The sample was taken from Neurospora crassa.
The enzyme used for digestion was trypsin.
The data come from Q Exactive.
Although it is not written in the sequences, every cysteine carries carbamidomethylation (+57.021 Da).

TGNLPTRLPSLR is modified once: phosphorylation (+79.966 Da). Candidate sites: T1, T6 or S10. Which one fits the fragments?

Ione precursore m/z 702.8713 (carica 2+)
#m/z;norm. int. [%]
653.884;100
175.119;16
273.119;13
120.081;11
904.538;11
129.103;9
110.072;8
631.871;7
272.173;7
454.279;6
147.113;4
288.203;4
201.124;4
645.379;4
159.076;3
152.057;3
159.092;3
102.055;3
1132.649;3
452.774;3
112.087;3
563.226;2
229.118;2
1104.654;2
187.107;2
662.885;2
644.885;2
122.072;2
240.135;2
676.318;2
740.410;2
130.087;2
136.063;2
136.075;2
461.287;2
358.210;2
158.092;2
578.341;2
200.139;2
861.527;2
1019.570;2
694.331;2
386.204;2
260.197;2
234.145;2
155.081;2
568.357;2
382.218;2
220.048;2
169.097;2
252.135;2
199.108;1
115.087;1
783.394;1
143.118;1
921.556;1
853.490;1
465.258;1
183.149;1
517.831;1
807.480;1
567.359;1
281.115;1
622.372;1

The modification resides on S10; written in full, TGNLPTRLPS(+79.97)LR. The ion evidence from b7 at 740.410 and b8 at 853.490 matches a modified S10 and not a modification on T6. The fragment evidence, b2 at 159.076, b3 at 273.119 and b7 at 740.410, agrees with S10 but not with T1.

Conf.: confident, 99%
Peak assignments: 653.884: parent-H3PO4^2, 175.119: y1, 273.119: b3, 454.279: y4-H3PO4, 288.203: y2, 159.076: b2, 1132.649: b11-H3PO4, 112.087: R-NH3 immonium, 740.410: b7, 461.287: y8-H3PO4^2, 358.210: a4, 158.092: y1-NH3, 1019.570: b10-H3PO4, 386.204: b4, 199.108: int. PT, 921.556: y8-H3PO4, 853.490: b8, 517.831: y9-H3PO4^2, 567.359: y5-H3PO4